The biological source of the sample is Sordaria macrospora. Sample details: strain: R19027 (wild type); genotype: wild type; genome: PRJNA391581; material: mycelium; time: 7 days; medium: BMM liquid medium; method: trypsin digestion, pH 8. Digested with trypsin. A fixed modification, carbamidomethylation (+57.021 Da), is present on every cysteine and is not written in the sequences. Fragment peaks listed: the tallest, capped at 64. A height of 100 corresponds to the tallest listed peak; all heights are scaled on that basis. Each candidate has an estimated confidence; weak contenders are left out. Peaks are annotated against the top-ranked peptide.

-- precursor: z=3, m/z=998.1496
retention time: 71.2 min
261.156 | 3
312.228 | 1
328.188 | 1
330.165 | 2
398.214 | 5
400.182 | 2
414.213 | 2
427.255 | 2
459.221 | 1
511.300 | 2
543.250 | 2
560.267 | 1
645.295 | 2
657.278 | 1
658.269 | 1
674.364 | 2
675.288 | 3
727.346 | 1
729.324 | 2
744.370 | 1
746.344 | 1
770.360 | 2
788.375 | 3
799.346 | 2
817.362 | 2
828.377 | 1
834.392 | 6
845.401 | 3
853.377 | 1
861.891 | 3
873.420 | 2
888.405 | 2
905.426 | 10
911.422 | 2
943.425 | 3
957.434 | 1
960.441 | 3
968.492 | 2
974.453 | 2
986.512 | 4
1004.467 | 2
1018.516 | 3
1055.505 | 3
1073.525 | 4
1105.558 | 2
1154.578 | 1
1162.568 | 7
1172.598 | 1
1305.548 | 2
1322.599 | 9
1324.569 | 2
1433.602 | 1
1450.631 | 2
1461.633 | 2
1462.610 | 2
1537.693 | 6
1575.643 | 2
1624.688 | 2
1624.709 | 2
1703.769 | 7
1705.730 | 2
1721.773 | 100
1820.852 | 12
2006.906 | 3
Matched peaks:
ion	m/z
y15	1721.773
y16	1820.852
y7	905.426
y11	1322.599
y15-H2O	1703.769
y10	1162.568
y13	1537.693
y6	834.392
y3	398.214
b10	986.512
y2	261.156
y8	1018.516
y17	2006.906
y5	674.364
int(NLW)	414.213
y6-NH3	817.362
y4	511.300
y7-NH3	888.405
int(PSSQ)	400.182
int(LDT)	330.165
b10-H2O	968.492
b4	427.255
y14	1624.709
b9	873.420
y9	1105.558
int(VLD)	328.188
b11	1172.598
b3	312.228
b11-H2O	1154.578
Proposed sequence: VVLDTGSSNLWVPSSQCGSIACYLHNK (confidence 99%)
Modifications: only the fixed ones | Molecular formula: C129H202N36O42S2 | Precursor mass error: +1.7 ppm | Bonds covered: 18 of 26 | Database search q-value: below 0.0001 | Taxon: Sordaria macrospora | Observed mass: 2991.427 Da | Residues the ladder does not order: V1-L3, T5-N9, S15-Q16, N26-K27